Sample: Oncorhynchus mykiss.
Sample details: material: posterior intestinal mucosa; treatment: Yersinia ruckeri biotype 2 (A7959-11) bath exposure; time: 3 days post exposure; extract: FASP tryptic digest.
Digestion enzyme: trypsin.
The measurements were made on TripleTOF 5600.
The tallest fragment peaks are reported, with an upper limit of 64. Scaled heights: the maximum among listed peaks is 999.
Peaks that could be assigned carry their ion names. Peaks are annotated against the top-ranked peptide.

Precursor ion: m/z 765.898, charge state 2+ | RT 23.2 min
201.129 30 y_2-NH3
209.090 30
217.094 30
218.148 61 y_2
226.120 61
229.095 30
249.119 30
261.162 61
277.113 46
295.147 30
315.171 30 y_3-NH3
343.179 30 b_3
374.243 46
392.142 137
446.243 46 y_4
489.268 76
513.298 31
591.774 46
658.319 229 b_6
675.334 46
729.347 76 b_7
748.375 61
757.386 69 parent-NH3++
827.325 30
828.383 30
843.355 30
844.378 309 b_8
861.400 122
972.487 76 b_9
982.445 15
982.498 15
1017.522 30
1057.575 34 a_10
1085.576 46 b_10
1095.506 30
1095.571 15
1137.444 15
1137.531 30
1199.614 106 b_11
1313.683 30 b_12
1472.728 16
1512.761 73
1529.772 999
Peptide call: RGELSDADKLNNAK
Reliability: 0.99
Other contenders: none in contention
Mods: none
Chemical formula: C62H107N21O24
Monoisotopic mass: 1529.7798 Da
Cleavages seen: 8 of 13
Precursor neutral mass: 1529.781 Da
Order taken from the database: R1-E3, L4-D6, A13-K14